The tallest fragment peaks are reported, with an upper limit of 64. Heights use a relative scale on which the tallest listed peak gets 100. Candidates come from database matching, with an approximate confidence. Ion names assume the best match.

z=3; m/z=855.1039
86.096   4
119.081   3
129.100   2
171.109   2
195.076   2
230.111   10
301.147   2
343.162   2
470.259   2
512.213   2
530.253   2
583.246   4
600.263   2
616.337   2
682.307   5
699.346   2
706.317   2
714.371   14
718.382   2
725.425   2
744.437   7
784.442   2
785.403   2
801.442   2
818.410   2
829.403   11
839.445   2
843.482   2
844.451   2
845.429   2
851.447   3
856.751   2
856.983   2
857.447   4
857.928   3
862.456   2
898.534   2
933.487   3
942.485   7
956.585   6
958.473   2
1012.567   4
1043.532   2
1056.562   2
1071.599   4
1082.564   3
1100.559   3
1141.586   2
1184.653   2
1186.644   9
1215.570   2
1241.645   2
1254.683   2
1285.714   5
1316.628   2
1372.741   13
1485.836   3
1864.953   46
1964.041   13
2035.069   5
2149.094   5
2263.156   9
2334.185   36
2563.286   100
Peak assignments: 616.337 y5, 744.437 y6, 956.585 y8, 1071.599 y9, 1186.644 y10, 1285.714 y11, 1372.741 y12, 1485.836 y13, 851.447 y15^2+, 1864.953 y16, 1964.041 y17, 2035.069 y18, 2149.094 y19, 2263.156 y20, 2334.185 y21, 230.111 b2, 301.147 b3, 600.263 b6, 699.346 b7, 512.213 b5-NH3, 583.246 b6-NH3, 682.307 b7-NH3, 2563.286 precursor, 86.096 L/I immonium
Best candidate: TQANNAVYTDLSVDDLVKEALQR
ID confidence: 99%
Mass error: -1.0 ppm; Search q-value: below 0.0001; From protein: Phosphoenolpyruvate carboxykinase (ATP) (pckA, C3K4J5); Location: 2-24; Species: Pseudomonas fluorescens; Order taken from the database: T1-Q2, T9-D10, L16-V17, E19-R23

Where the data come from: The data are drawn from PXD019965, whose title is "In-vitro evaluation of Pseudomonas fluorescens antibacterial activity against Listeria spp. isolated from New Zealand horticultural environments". Organism: Pseudomonas fluorescens. Pseudomonas fluorescens isolates from an apple packhouse that inhibit Listeria on solid media were profiled by whole-cell lysate proteomics to compare secretion system proteins, especially the type VI secretion system, among strains. Four strains were analysed. Recorded for this sample: material: cells; medium: BHI broth; time: 24 h growth; extract: whole-cell lysate, tryptic digest. The sample was digested using trypsin. Spectra were acquired on TripleTOF 6600.